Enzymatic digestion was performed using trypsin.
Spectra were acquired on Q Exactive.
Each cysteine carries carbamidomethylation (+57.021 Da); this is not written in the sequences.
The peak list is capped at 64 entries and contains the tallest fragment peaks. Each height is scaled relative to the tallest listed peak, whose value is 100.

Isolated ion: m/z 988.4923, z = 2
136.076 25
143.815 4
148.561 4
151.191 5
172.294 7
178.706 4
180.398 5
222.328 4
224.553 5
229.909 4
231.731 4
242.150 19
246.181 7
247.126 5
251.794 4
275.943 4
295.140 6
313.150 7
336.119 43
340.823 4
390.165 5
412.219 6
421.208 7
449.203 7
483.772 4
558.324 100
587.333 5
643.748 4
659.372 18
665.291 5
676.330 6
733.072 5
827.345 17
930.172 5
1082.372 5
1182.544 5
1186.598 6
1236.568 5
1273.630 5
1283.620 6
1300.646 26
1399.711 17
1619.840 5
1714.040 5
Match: YGDLQVNNGNELTPSQVK
Reliability: 90%
Cleavages seen: 8 of 17
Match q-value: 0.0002
Measured neutral mass: 1974.970 Da
Ions assigned: 558.32 is y5+ | 336.12 is b3+ | 1300.65 is y12+ | 136.08 is imm. Y | 242.15 is internal LQ | 659.37 is y6+ | 1399.71 is y13+ | 449.20 is b4+ | 313.15 is internal PSQ | 421.21 is a4+ | 246.18 is y2+ | 1186.60 is y11+ | 295.14 is internal PSQ-H2O | 412.22 is internal PSQV | 1283.62 is y12-NH3+ | 676.33 is b6+